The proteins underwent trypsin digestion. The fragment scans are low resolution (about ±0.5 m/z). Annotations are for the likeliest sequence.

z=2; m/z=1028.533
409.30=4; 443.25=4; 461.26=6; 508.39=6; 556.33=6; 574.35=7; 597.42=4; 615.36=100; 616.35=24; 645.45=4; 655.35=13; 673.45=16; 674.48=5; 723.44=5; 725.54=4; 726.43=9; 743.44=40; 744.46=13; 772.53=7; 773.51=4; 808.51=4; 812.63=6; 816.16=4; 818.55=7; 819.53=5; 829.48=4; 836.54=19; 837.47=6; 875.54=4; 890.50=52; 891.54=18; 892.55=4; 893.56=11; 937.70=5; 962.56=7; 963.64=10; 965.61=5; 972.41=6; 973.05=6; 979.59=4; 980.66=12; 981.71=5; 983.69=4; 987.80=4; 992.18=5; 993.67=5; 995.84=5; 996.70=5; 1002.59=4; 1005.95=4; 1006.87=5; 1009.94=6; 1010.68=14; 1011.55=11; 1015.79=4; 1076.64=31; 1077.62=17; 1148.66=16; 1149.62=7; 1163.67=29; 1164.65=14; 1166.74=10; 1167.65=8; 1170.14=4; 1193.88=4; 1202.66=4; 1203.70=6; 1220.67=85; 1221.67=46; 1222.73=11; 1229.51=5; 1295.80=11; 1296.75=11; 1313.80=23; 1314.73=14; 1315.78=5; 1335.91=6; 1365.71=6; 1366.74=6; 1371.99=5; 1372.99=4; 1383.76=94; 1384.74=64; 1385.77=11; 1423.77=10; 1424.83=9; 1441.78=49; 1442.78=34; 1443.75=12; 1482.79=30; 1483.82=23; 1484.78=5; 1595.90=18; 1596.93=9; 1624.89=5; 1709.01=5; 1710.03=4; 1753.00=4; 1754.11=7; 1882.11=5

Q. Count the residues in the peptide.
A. The peptide has 17 residues.

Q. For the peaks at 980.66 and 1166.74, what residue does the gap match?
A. They sit 186.08 apart, and that matches tryptophan (W) (residue mass 186.08).

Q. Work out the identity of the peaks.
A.
- b4-H2O, 443.25
- b4, 461.26
- b5-H2O, 556.33
- b5, 574.35
- y5-H2O, 597.42
- y5, 615.36
- y5 13C, 616.35
- a6, 645.45
- b6-H2O, 655.35
- b6, 673.45
- b6 13C, 674.48
- y6-H2O, 725.54
- y6-NH3, 726.43
- y6, 743.44
- y6 13C, 744.46
- a7, 808.51
- b7-H2O, 818.55
- b7, 836.54
- b7 13C, 837.47
- b8-H2O, 875.54
- y7, 890.50
- y7 13C, 891.54
- b8, 893.56
- b9-H2O, 962.56
- b9, 980.66
- b9 13C, 981.71
- y8, 1076.64
- y8 13C, 1077.62
- b10-H2O, 1148.66
- b10-H2O 13C, 1149.62
- y9, 1163.67
- y9 13C, 1164.65
- b10, 1166.74
- b10 13C, 1167.65
- y10-H2O, 1202.66
- y10-NH3, 1203.70
- y10, 1220.67
- y10 13C, 1221.67
- b11-H2O, 1295.80
- b11, 1313.80
- b11 13C, 1314.73
- y11-H2O, 1365.71
- y11, 1383.76
- y11 13C, 1384.74
- b12-H2O, 1423.77
- b12-H2O 13C, 1424.83
- b12, 1441.78
- b12 13C, 1442.78
- y12, 1482.79
- y12 13C, 1483.82
- y13, 1595.90
- y13 13C, 1596.93
- y14, 1709.01
- y14 13C, 1710.03
- b15, 1753.00
- b16, 1882.11

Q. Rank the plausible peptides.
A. M[+15.9949]SLLLVYGSWFQPTIER (0.99)

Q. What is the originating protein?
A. WD repeat-containing protein 43 (WDR43, Q15061), residues 345 to 361.

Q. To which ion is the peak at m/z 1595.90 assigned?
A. At m/z 1595.90: y13, corresponding to the last 13 residues (LVYGSWFQPTIER), charge 1+.

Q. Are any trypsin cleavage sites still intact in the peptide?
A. No.

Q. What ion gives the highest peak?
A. Assignment for m/z 615.36: y5, i.e. the last 5 residues (PTIER), charge 1+.